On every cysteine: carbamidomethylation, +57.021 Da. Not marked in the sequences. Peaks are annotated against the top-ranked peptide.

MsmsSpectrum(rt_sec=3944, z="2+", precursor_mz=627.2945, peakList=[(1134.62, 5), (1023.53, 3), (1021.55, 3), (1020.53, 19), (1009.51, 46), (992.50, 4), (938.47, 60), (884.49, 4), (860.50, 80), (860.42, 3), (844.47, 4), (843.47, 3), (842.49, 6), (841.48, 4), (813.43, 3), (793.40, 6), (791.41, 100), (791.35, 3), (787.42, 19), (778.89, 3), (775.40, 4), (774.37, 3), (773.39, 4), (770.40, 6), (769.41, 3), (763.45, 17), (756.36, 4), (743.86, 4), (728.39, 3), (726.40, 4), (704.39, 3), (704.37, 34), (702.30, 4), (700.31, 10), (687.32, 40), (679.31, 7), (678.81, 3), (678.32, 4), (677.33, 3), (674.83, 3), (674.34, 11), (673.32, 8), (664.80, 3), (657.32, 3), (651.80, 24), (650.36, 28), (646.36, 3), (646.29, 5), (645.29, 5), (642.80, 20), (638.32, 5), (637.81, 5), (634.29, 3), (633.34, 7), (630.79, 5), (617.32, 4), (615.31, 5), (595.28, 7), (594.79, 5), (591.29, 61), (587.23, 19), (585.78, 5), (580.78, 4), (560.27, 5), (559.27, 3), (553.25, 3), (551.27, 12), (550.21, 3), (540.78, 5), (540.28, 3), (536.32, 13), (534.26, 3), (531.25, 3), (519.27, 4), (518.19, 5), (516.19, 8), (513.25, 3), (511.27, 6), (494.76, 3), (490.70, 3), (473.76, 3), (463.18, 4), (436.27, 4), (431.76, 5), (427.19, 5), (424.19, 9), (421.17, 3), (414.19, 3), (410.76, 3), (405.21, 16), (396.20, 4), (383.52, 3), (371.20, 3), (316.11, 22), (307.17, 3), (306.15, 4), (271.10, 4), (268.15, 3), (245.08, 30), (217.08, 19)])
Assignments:
405.21 y_3 +TER
591.29 y_4 +W
704.37 y_5 +L
791.41 y_6 +S
938.47 y_7 +F
1009.51 y_8 +A
245.08 b_2 +DE
316.11 b_3 +A
463.18 b_4 +F
550.21 b_5 +S
773.39 y_6-H2O
774.37 y_6-NH3
992.50 y_8-NH3
645.29 b_6-H2O
217.08 a_2
306.15 int. AFS
Candidate: DEAFSLWTER, probability 99%
Monoisotopic mass: 1252.5724 Da | Error: +1.6 ppm | Share of listed intensity explained: 41% | Neutral mass: 1252.574 Da | Stretches of unproven order: D1-E2, T8-R10

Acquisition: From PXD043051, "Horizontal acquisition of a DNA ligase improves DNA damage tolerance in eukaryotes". Organism: Adineta vaga. Sample details: material: whole animal soluble protein extract. Cleaved with trypsin. The mass spectrometer used for acquisition was timsTOF Pro.